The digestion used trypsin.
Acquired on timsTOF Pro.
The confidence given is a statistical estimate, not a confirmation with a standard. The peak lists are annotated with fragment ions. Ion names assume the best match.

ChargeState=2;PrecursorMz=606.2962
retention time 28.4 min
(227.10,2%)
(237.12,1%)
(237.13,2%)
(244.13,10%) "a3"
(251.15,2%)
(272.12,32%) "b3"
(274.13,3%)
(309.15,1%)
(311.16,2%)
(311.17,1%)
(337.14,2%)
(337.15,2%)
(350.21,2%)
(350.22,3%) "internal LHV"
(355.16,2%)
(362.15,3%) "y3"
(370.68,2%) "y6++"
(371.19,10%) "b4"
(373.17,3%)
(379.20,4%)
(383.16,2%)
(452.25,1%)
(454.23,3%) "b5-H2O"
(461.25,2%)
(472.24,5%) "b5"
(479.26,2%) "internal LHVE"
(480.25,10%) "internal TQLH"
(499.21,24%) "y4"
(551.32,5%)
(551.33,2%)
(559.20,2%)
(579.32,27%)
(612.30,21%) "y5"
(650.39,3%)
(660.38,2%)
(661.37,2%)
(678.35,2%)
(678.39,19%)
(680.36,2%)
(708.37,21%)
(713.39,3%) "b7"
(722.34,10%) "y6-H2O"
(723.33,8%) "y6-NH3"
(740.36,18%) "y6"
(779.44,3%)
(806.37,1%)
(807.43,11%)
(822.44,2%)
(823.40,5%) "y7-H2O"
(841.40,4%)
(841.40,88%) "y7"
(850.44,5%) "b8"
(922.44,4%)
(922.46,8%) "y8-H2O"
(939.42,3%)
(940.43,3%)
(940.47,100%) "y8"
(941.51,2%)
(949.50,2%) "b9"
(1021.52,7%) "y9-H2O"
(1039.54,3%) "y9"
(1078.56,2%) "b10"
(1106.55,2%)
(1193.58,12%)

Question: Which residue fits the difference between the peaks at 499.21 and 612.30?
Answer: A residue mass of 113.08, that of leucine or isoleucine (L/I), matches the observed gap of 113.09.

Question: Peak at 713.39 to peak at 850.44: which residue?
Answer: The gap is 137.05, which matches histidine (H), residue mass 137.06.

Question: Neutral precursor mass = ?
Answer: M = (m/z − 1.00728) × 2 = 1210.578 Da.

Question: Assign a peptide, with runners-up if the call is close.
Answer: DGVVTQLHVED
Probability: 0.99

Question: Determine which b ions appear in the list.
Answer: b3, b4, b5, b7, b8, b9 and b10.